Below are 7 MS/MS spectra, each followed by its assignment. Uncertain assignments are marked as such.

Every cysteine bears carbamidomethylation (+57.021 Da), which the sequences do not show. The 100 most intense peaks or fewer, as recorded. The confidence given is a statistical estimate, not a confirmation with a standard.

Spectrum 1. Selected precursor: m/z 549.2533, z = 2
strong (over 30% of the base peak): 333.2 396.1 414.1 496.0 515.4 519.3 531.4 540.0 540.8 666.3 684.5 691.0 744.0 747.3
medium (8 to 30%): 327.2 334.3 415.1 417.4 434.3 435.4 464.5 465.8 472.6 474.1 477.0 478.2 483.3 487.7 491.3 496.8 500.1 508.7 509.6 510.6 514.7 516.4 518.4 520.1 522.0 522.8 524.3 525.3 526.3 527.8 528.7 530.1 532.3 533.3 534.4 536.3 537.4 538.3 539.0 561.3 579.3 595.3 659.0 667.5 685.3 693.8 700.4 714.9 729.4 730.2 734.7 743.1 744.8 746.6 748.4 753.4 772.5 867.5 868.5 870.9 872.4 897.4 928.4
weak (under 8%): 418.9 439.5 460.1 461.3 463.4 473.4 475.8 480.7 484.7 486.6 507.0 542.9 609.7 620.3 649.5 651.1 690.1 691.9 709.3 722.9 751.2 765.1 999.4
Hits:
1) ETNSFWGTR | 90%
Formula: C48H68N14O16; Theoretical neutral mass: 1096.4938 Da; Matched intensity: 26%; Observed mass: 1096.492 Da
Peak annotations: 333.2 = y3 | 519.3 = y4 | 666.3 = y5 | 753.4 = y6 | 867.5 = y7 | 484.7 = y8²⁺ | 579.3 = b5 | 327.2 = b3-H2O | 414.1 = b4-H2O | 561.3 = b5-H2O | 747.3 = b6-H2O | 540.0 = precursor-H2O²⁺ | 520.1 = y4 isotope | 667.5 = y5 isotope | 748.4 = b6-H2O isotope

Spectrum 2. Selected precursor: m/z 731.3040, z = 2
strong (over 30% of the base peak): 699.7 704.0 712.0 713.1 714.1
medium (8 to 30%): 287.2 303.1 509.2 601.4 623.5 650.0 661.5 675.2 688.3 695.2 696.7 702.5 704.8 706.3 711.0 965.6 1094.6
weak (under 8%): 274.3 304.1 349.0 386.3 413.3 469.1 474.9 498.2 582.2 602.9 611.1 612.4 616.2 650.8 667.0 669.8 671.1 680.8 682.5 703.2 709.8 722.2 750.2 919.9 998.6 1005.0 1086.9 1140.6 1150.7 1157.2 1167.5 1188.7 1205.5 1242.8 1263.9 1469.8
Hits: unidentified
Observed mass: 1460.593 Da

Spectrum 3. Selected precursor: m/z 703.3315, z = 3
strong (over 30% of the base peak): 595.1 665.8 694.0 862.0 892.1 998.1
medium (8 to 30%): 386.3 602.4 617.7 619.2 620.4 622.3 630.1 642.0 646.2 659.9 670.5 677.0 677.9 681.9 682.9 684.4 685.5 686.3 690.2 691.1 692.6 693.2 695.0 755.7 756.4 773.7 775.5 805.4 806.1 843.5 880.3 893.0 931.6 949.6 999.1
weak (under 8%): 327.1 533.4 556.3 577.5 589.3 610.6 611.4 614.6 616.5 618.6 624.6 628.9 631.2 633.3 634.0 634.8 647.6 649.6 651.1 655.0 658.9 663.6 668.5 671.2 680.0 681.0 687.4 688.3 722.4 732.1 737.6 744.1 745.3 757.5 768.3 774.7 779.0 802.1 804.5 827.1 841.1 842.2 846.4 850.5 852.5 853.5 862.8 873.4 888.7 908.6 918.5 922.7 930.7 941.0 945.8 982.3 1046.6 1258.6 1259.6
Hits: none found
Observed mass: 2106.973 Da

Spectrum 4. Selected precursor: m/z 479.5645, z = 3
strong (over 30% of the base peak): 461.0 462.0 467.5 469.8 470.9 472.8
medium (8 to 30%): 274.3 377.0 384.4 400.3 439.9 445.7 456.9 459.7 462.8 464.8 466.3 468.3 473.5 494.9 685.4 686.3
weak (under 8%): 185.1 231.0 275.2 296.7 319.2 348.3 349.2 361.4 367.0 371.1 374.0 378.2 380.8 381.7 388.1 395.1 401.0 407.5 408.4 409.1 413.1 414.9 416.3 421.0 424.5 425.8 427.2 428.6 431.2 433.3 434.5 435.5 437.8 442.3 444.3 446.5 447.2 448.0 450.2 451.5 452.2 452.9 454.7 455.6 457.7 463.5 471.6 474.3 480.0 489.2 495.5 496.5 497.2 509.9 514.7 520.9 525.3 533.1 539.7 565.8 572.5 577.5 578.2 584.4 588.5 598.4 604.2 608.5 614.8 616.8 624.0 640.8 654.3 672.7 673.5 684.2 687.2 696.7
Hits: not identified
Observed mass: 1435.672 Da

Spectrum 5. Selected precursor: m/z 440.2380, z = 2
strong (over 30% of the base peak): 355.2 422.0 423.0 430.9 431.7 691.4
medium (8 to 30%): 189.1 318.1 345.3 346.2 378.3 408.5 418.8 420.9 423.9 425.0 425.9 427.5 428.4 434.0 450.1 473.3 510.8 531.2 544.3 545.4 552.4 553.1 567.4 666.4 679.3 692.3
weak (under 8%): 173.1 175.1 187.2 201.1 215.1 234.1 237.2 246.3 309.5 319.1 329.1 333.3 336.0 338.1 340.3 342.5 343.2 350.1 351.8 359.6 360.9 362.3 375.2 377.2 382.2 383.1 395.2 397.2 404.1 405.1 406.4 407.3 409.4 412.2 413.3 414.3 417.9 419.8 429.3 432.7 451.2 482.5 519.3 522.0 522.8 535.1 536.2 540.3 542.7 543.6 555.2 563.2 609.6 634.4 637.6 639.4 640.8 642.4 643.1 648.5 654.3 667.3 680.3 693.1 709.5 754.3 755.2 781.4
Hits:
1) STFAQVAR | 90%
Formula: C38H62N12O12; Theoretical neutral mass: 878.4610 Da; Matched intensity: 25%; Observed mass: 878.461 Da
Peak annotations: 175.1 = y1 | 246.3 = y2 | 345.3 = y3 | 473.3 = y4 | 544.3 = y5 | 691.4 = y6 | 346.2 = y6²⁺ | 189.1 = b2 | 407.3 = b4 | 535.1 = b5 | 634.4 = b6 | 318.1 = b3-H2O | 430.9 = precursor-H2O²⁺ | 545.4 = y5 isotope | 692.3 = y6 isotope

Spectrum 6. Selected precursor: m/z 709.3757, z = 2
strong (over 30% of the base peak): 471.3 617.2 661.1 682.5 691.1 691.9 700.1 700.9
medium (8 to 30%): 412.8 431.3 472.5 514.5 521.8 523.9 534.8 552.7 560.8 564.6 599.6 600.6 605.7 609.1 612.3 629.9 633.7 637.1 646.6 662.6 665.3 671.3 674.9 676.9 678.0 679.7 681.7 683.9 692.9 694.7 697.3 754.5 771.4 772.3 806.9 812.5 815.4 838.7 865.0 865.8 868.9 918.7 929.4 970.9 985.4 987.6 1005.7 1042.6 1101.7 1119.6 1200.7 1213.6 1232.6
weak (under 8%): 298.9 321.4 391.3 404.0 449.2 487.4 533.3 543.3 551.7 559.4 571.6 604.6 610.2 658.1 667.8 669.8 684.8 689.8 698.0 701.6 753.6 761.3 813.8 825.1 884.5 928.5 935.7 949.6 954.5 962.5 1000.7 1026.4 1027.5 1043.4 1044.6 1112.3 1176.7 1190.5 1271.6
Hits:
1) GQINSFGDKPGGLK | 98%
Formula: C62H100N18O20; Theoretical neutral mass: 1416.7361 Da; Matched intensity: 20%; Observed mass: 1416.737 Da
Peak annotations: 471.3 = y5 | 771.4 = y8 | 1005.7 = y10 | 1119.6 = y11 | 1232.6 = y12 | 617.2 = y12²⁺ | 1044.6 = b10 | 1271.6 = b13 | 697.3 = y7-NH3 | 987.6 = y10-H2O | 929.4 = b9-H2O | 1026.4 = b10-H2O | 700.1 = precursor-H2O²⁺

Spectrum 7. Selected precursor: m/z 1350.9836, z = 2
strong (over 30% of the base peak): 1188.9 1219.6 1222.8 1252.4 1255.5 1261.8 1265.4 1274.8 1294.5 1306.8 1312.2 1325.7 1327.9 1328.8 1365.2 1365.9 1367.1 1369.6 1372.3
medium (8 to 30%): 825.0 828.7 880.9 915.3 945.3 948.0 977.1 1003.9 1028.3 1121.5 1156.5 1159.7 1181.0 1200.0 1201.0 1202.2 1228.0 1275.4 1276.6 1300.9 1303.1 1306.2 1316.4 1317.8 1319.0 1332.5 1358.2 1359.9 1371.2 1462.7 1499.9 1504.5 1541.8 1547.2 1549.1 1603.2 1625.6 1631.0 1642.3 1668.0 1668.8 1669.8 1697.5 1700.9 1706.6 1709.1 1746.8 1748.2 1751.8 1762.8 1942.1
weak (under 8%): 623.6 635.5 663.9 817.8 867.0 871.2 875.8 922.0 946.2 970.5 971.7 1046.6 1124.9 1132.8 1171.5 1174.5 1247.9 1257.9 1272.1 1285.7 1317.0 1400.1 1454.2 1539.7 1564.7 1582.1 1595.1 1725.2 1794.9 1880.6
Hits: none found
Observed mass: 2699.953 Da

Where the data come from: The biological source of the sample is Ceratopteris richardii. Digestion: trypsin. What were the spectra measured on? Orbitrap Fusion. The fragment scans are low resolution (about ±0.5 m/z).